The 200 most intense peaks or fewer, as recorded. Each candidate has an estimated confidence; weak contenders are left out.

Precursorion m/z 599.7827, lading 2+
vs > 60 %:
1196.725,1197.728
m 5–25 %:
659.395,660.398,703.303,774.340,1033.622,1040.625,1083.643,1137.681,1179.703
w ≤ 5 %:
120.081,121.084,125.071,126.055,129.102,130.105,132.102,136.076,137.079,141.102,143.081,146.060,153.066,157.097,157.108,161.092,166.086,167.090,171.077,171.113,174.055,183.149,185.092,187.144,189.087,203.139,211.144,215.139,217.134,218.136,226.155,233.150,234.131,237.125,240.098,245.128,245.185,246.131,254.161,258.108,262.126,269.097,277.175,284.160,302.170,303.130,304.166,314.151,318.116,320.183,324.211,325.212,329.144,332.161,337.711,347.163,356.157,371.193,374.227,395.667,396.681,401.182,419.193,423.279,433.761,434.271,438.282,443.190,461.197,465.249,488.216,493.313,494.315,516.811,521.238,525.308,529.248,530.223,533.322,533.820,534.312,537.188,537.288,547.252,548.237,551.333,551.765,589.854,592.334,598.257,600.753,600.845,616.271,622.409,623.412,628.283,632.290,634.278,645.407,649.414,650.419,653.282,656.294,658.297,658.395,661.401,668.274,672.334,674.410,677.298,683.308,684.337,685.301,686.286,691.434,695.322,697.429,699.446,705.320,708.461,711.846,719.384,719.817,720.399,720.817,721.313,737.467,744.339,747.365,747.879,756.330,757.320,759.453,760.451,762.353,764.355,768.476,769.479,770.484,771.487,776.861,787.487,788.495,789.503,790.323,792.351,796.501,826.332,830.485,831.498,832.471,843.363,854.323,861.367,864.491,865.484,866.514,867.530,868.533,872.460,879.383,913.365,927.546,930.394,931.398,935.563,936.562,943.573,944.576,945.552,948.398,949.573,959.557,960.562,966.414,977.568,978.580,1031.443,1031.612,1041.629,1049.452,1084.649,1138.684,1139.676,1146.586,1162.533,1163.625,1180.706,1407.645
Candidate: SPFSSQSASSTL
Estimated probability: 0.99
Other contenders: nothing close
Modified residues: none
Theoretical neutral mass: 1197.5513 Da
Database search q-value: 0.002
Species: Homo sapiens
Fragment ions: 132.102 -> y1, 233.150 -> y2, 320.183 -> y3, 185.092 -> b2, 332.161 -> b3, 419.193 -> b4, 634.278 -> b6, 721.313 -> b7, 792.351 -> b8, 879.383 -> b9, 966.414 -> b10, 215.139 -> y2-H2O, 302.170 -> y3-H2O, 314.151 -> b3-H2O, 401.182 -> b4-H2O, 488.216 -> b5-H2O, 616.271 -> b6-H2O, 703.303 -> b7-H2O, 774.340 -> b8-H2O, 861.367 -> b9-H2O, 948.398 -> b10-H2O, 1049.452 -> b11-H2O, 157.097 -> a2, 304.166 -> a3, 764.355 -> a8, 120.081 -> F immonium, 121.084 -> F immonium iso1

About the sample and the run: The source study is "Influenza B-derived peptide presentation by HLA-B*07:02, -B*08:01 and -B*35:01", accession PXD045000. Organism of origin: Homo sapiens. Experimental condition: strain: C1R.B*07:02; material: B-lymphoblastoid cells; genotype: transfected with HLA-B*07:02; treatment: uninfected; extract: HLA class I peptides immunopurified with W6/32 antibody; fraction: pool 3. Take into account that no protease digestion was applied to these peptides. Instrument: Q Exactive.